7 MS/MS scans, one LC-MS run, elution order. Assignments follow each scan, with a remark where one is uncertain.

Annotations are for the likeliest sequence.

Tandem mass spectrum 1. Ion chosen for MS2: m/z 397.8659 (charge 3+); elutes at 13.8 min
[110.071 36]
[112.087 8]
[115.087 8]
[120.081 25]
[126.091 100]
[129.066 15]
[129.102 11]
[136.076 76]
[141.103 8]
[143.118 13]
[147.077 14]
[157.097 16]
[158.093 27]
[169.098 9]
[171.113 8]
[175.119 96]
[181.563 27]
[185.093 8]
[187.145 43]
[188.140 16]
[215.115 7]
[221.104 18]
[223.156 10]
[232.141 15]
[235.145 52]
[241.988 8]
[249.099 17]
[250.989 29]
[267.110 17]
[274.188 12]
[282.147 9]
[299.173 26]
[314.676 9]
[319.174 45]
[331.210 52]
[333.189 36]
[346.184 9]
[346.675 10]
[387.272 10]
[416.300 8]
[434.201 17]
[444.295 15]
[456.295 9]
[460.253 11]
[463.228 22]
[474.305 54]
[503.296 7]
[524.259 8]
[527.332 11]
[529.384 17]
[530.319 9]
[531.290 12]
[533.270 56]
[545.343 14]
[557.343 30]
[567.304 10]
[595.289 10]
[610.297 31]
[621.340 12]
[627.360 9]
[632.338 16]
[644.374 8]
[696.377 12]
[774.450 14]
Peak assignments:
- 175.12: y1 +R
- 232.14: y2 +G
- 333.19: y3 +T
- 503.30: y4 +K(+42.01)
- 299.17: b2 +K(+42.01)Q
- 158.09: y1-NH3
- 215.12: y2-NH3
- 282.15: b2-NH3
- 143.12: a1
- 112.09: immonium R-NH3
- 126.09: immonium K(ac)-NH3
Sequence: K(+42.01)QMSGDK(+42.01)TGR
Reliability: high, 85%
Modifications: acetylation on K1 and acetylation on K7
Bond coverage: 5 of 9
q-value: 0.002
Source protein: Delta(24(24(1)))-sterol reductase ERG4 (ERG4, P25340)

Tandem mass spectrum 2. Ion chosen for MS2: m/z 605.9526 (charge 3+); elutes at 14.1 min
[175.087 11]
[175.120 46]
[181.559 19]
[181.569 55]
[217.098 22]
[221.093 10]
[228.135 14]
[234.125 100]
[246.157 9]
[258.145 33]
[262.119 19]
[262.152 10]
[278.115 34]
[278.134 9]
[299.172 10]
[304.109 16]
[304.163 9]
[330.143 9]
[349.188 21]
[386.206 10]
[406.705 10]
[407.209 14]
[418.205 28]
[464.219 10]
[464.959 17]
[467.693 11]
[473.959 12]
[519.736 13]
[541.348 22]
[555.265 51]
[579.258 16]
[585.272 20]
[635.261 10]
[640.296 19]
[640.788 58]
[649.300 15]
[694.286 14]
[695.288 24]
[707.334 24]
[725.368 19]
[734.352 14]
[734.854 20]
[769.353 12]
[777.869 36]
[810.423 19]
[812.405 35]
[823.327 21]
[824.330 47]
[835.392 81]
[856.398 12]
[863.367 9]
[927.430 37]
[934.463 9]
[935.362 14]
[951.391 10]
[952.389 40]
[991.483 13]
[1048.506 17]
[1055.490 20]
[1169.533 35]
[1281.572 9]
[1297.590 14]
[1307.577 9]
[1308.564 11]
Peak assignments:
- 175.12: y1 +R
- 304.16: y2 +E
- 418.21: y3 +N
- 555.27: y4 +H
- 278.13: y4^2
- 725.37: y5 +K(+42.01)
- 812.41: y6 +S
- 406.71: y6^2
- 927.43: y7 +D
- 464.22: y7^2
- 1055.49: y8 +Q
- 1169.53: y9 +N
- 585.27: y9^2
- 1297.59: y10 +Q
- 649.30: y10^2
- 734.35: y11^2 +K(+42.01)
- 777.87: y12^2 +S
- 262.12: b2 +NF
- 519.74: y8-NH3^2
- 640.30: y10-H2O^2
- 640.79: y10-NH3^2
- 769.35: y12-NH3^2
- 234.13: a2
- 258.15: internal SK(+42.01)
- 299.17: internal K(+42.01)Q
- 386.21: internal SK(+42.01)Q
- 734.85: y11^2+i
Sequence: NFSK(+42.01)QNQDSK(+42.01)HNER
Reliability: high, 90%
Modifications: acetylation on K4 and acetylation on K10
Bond coverage: 12 of 13
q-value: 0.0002
Source protein: Nucleoporin ASM4 (ASM4, Q05166)

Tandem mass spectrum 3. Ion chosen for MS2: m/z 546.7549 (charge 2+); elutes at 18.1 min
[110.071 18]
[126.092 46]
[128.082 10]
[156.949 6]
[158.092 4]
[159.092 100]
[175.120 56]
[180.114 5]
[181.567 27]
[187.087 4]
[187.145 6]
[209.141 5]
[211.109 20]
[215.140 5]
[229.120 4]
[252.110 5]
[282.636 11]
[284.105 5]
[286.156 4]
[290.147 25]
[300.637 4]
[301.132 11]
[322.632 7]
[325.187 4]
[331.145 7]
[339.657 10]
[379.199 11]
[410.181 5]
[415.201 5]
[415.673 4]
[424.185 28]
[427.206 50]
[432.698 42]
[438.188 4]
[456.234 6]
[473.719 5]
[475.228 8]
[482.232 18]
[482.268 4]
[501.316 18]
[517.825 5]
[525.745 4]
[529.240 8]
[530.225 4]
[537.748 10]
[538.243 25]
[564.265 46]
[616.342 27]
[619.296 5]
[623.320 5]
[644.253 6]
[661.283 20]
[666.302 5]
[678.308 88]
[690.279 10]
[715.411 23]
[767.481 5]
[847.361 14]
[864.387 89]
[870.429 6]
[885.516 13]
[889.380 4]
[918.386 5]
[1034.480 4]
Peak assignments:
- 175.12: y1 +R
- 290.15: y2 +D
- 427.21: y3 +H
- 564.27: y4 +H
- 282.64: y4^2
- 678.31: y5 +N
- 339.66: y5^2
- 864.39: y6 +W
- 432.70: y6^2
- 482.23: y7^2 +V
- 229.12: b2 +(+42.01)-SV
- 415.20: b3 +W
- 529.24: b4 +N
- 666.30: b5 +H
- 918.39: b7 +HD
- 158.09: y1-NH3
- 410.18: y3-NH3
- 661.28: y5-NH3
- 331.15: y5-NH3^2
- 847.36: y6-NH3
- 424.19: y6-NH3^2
- 473.72: y7-NH3^2
- 211.11: b2-H2O
- 537.75: precursor-H2O^2
- 538.24: precursor-NH3^2
- 252.11: internal NH
- 286.16: internal VW
- 301.13: internal WN
- 438.19: internal WNH
- 110.07: immonium H
- 159.09: immonium W
Sequence: (+42.01)-SVWNHHDR
Reliability: high, 90%
Modifications: acetylation on the N-terminus
Bond coverage: 7 of 7
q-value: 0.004
Source protein: Acetyl-coenzyme A synthetase 2 (ACS2, P52910)

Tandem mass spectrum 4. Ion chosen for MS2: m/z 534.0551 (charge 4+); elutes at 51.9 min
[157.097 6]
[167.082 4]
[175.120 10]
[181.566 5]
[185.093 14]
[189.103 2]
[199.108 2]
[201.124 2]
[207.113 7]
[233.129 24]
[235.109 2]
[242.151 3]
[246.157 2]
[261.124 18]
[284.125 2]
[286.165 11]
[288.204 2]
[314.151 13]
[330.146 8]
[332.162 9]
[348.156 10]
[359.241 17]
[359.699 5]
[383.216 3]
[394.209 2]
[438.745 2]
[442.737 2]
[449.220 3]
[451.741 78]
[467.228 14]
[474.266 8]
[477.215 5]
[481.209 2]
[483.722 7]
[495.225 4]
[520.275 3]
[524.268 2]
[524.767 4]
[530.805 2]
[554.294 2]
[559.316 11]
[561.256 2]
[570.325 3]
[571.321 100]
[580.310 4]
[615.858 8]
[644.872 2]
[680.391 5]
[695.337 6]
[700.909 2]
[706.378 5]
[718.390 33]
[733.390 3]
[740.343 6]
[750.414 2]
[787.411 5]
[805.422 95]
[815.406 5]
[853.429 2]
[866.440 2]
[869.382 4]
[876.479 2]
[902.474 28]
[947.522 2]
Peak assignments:
- 175.12: y1 +R
- 246.16: y2 +A
- 383.22: y3 +H
- 520.28: y4 +H
- 706.38: y6 +SV
- 876.48: y7 +K(+42.01)
- 438.75: y7^2
- 947.52: y8 +A
- 474.27: y8^2
- 530.81: y9^2 +L
- 559.32: y10^2 +G
- 615.86: y11^2 +L
- 700.91: y12^2 +K(+42.01)
- 242.15: b2 +LQ
- 570.33: b5 +TQV
- 733.39: b6 +Y
Sequence: LQTQVYK(+42.01)LGLAK(+42.01)SVHHAR
Reliability: low, 40%

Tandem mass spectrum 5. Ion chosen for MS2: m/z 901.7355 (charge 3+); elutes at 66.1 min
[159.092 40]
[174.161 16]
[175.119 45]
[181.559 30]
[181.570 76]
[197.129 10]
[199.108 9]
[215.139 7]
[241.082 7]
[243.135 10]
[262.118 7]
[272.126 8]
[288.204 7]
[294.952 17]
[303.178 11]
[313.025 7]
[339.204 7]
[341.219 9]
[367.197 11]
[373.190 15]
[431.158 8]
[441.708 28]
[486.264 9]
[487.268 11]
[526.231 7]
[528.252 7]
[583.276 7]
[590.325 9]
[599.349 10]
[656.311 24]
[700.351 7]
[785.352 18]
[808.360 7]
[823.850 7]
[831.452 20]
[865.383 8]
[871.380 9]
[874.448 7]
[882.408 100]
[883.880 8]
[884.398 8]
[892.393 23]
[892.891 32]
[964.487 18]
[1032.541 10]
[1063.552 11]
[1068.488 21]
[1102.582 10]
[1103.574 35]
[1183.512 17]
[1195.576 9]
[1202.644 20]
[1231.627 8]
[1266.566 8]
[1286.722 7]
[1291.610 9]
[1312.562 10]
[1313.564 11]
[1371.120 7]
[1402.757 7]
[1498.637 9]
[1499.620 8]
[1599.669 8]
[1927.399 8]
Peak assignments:
- 175.12: y1 +R
- 528.25: y4 +ESH
- 656.31: y6 +GA
- 785.35: y7 +E
- 882.41: y8 +P
- 441.71: y8^2
- 1068.49: y9 +W
- 1183.51: y10 +D
- 1312.56: y11 +E
- 1498.64: y12 +W
- 1599.67: y13 +T
- 373.19: b3 +AMK(+42.01)
- 865.38: y8-NH3
- 526.23: y9-NH3^2
- 431.16: internal WED
- 159.09: immonium W
- 1313.56: y11+i
Sequence: AMK(+42.01)K(+42.01)C(+57.02)QWSTWEDWPEGAESHR
Reliability: high, 90%
Modifications: acetylation on K3, acetylation on K4 and carbamidomethylation on C5
Bond coverage: 11 of 20
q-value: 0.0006
Source protein: Cell division control protein 1 (CDC1, P40986)

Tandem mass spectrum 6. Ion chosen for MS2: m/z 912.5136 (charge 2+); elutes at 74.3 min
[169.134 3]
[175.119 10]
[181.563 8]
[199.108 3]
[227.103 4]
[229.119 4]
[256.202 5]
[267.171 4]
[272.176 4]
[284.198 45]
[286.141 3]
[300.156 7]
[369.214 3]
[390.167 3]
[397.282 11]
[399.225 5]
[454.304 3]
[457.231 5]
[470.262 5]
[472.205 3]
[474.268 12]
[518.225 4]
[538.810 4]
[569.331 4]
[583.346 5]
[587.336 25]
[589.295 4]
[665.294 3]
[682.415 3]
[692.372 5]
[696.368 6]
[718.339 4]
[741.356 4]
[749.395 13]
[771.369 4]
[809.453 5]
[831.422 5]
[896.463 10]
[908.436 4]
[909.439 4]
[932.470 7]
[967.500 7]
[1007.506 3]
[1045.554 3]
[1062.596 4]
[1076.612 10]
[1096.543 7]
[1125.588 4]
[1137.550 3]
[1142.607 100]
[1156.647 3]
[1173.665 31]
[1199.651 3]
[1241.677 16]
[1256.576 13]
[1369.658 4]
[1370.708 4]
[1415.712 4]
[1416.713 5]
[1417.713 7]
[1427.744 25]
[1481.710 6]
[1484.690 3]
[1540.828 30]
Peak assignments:
- 175.12: y1 +R
- 474.27: y3 +K(+42.01)E
- 589.30: y4 +D
- 718.34: y5 +E
- 831.42: y6 +L
- 932.47: y7 +T
- 1045.55: y8 +L
- 1142.61: y9 +P
- 1241.68: y10 +V
- 1370.71: y11 +E
- 1427.74: y12 +G
- 1540.83: y13 +L
- 284.20: b2 +LK(+42.01)
- 397.28: b3 +L
- 454.30: b4 +G
- 583.35: b5 +E
- 682.42: b6 +V
- 1125.59: y9-NH3
- 267.17: b2-NH3
- 256.20: a2
- 229.12: internal EV
- 286.14: internal DK(+42.01)
- 300.16: internal K(+42.01)E
- 399.23: internal LGEV
- 470.26: internal K(+42.01)LGE
Sequence: LK(+42.01)LGEVPLTLEDK(+42.01)ER
Reliability: high, 90%
Modifications: acetylation on K2 and acetylation on K13
Bond coverage: 12 of 14
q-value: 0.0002
Source protein: CTP synthase 2 (URA8, P38627)

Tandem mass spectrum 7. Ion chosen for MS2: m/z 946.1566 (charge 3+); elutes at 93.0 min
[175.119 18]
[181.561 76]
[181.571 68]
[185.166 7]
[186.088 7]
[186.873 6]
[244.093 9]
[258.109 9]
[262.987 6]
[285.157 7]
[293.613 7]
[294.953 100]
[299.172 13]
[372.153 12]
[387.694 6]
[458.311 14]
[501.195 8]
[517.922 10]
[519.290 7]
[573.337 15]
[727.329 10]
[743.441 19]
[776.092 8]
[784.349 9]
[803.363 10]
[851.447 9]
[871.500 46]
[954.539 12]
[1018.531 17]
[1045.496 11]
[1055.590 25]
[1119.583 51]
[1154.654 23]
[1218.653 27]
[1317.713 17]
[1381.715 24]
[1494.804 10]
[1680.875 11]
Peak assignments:
- 175.12: y1 +R
- 458.31: y3 +K(+42.01)L
- 573.34: y4 +D
- 743.44: y5 +K(+42.01)
- 871.50: y7 +GA
- 1018.53: y8 +M(+15.99)
- 1119.58: y9 +T
- 1218.65: y10 +V
- 1381.72: y11 +Y
- 1494.80: y12 +L
- 244.09: b2 +NE
- 372.15: b3 +Q
- 501.20: b4 +E
- 954.54: y8-CH4SO
- 1055.59: y9-CH4SO
- 1154.65: y10-CH4SO
- 1317.71: y11-CH4SO
- 784.35: b7-H2O
- 299.17: internal LGQ
Sequence: NEQETSILELGQLYVTM(+15.99)GAK(+42.01)DK(+42.01)LR
Reliability: high, 90%
Modifications: oxidation on M17, acetylation on K20 and acetylation on K22
Bond coverage: 13 of 23
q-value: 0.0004
Source protein: 26S proteasome regulatory subunit RPN6 (RPN6, Q12377)

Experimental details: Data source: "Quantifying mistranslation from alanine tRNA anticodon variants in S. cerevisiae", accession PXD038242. The sample was prepared from Saccharomyces cerevisiae. The study measures how much alanine is wrongly incorporated into yeast proteins when cells express one of 57 alanine tRNAs with altered anticodons. Each strain carries a single-copy plasmid with one tRNA variant under doxycycline induction, and the proteome is analysed by LC-MS/MS to detect substitutions of the codon-specified amino acid by alanine. Bead-beating lysis, reduction/alkylation, LysC digestion (or Sulfo-NHS acetylation plus trypsin for Lys variants), C18 stage-tip desalting; C18 nanoLC 95-min gradient, Orbitrap Eclipse data-dependent HCD MS/MS. Recorded for this sample: material: cells; medium: medium lacking leucine and uracil. Digestion enzyme: trypsin. Fragmentation was carried out by HCD, with Orbitrap Eclipse as the instrument.